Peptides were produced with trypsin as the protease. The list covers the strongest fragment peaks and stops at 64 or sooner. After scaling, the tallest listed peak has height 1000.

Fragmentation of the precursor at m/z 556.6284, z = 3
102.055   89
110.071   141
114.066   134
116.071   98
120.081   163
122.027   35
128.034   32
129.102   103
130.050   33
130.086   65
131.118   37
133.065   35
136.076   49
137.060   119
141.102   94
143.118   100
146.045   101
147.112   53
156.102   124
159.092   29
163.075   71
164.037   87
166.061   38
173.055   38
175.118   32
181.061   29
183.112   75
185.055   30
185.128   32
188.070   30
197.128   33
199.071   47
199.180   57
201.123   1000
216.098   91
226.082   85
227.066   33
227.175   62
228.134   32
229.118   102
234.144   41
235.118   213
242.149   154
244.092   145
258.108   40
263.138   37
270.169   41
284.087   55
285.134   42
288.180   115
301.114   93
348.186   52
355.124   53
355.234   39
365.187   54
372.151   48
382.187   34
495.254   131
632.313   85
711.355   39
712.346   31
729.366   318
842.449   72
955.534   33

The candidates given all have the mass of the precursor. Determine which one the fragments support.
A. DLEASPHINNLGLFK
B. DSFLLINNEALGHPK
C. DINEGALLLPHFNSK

The peptide is DINEGALLLPHFNSK (C). The number of matched b and y ions is 2 for A, 1 for B and 10 for C.

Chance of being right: 0.99
Peak assignments: 201.123 [a2], 729.366 [y6], 235.118 [internal PH], 120.081 [imm(F)], 242.149 [internal GAL], 244.092 [internal NE], 110.071 [imm(H)], 495.254 [y4], 129.102 [y1-H2O], 229.118 [b2], 301.114 [internal NEG], 216.098 [internal NE-CO], 102.055 [imm(E)], 632.313 [y5], 226.082 [internal NE-H2O], 842.449 [y7], 130.086 [y1-NH3], 227.175 [internal LL], 199.180 [internal LL-CO], 365.187 [y6++], 147.112 [y1], 348.186 [y3], 372.151 [internal NEGA], 285.134 [internal HF], 234.144 [y2], 258.108 [internal EGA], 711.355 [y6-H2O], 355.234 [internal GALL], 382.187 [internal PHF], 955.534 [y8], 228.134 [internal IN], 185.128 [internal AL], 712.346 [y6-NH3]